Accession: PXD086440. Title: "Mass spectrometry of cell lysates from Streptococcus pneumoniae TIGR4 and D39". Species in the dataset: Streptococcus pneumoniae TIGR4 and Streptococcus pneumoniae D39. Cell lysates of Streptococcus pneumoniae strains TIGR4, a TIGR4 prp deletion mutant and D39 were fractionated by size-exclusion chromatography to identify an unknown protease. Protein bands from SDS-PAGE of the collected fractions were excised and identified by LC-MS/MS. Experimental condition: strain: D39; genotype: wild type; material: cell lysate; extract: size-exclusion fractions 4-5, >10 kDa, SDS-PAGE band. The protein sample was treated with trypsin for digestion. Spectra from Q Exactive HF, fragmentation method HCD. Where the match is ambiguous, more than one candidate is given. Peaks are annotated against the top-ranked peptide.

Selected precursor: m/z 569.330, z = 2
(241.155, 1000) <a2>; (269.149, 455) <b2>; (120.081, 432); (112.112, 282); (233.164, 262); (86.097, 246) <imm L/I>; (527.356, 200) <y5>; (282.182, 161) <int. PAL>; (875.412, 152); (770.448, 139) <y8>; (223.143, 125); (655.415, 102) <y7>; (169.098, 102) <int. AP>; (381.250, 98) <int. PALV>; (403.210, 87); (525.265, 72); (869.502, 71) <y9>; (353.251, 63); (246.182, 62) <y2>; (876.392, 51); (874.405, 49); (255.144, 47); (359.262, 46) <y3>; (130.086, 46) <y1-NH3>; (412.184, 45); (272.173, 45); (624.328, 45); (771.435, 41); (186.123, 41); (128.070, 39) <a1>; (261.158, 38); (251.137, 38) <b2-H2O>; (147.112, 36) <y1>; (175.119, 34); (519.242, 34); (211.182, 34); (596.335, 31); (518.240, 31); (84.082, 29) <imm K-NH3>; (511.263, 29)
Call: [+26.0157]-ELVDGAPALVK 85%
Calculated mass: 1136.6441 Da; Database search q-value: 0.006; From protein: Large ribosomal subunit protein bL12 (rplL, Q04JZ4); Residues: 87-97; Species: Streptococcus pneumoniae; Observed mass: 1136.645 Da